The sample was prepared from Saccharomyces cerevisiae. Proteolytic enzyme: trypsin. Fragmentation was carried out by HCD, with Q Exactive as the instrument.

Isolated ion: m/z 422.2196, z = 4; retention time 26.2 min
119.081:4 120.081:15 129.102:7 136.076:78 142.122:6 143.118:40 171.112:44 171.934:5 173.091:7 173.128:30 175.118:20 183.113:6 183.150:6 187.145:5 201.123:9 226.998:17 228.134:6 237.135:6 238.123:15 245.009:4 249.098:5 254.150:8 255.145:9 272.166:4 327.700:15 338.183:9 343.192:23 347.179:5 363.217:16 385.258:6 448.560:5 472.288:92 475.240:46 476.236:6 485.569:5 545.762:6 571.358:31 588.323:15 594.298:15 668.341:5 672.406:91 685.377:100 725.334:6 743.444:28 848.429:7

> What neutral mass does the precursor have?
1684.849 Da, obtained as 4 × (m/z − 1.00728).

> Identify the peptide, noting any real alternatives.
LTQHVQMYPLHYR
How sure: 0.99

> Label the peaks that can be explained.
  175.12 y1
  338.18 y2
  475.24 y3
  238.12 y3++
  588.32 y4
  685.38 y5
  848.43 y6
  448.56 y10+++
  343.19 b3
  545.76 y8-NH3++
  187.15 a2
  136.08 immonium Y

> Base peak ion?
The ion observed at m/z 685.377 is y5. It represents the last 5 residues (PLHYR), charge 1+.

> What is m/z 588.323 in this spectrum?
The signal at m/z 588.323 corresponds to y4, namely the last 4 residues (LHYR), charge 1+.